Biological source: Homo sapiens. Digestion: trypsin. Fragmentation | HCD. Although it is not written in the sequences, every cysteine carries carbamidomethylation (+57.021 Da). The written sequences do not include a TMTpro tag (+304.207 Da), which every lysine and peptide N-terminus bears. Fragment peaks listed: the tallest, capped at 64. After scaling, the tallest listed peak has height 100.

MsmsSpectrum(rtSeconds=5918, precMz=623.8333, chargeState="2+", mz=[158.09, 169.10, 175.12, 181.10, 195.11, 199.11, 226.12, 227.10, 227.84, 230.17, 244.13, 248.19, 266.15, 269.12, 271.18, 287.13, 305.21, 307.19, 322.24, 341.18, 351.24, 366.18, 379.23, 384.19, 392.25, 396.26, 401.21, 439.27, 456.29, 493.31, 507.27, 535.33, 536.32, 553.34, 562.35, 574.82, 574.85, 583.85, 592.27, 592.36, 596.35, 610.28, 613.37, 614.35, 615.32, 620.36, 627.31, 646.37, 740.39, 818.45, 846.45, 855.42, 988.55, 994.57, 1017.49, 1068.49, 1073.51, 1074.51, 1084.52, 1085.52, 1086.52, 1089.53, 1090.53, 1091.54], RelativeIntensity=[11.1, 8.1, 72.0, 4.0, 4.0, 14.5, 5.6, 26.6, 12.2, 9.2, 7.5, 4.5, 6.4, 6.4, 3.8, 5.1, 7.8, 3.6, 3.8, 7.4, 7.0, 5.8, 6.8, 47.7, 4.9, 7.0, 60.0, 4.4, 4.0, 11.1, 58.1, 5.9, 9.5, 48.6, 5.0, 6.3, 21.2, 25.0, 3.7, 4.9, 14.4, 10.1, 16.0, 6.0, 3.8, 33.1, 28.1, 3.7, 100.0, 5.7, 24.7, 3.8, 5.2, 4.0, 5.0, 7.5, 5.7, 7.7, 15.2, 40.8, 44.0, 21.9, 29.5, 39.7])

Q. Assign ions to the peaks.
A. y1-17 158.09; y1 175.12; internal PE-28 199.11; internal PE 227.10; y2-17 287.13; tag ion 305.21; y3-17 384.19; b1 392.25; y3 401.21; b2 507.27; a3 592.36; y5-17 610.28; prec-17(2+) 615.32; b3 620.36; y5 627.31; y6 740.39; a5 818.45; b5 846.45; y7 855.42

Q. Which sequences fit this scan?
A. SDIPEPER (confidence 99%)

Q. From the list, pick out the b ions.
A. b1, b2, b3 and b5.

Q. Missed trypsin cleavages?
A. None.

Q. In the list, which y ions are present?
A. y1, y3, y5, y6 and y7.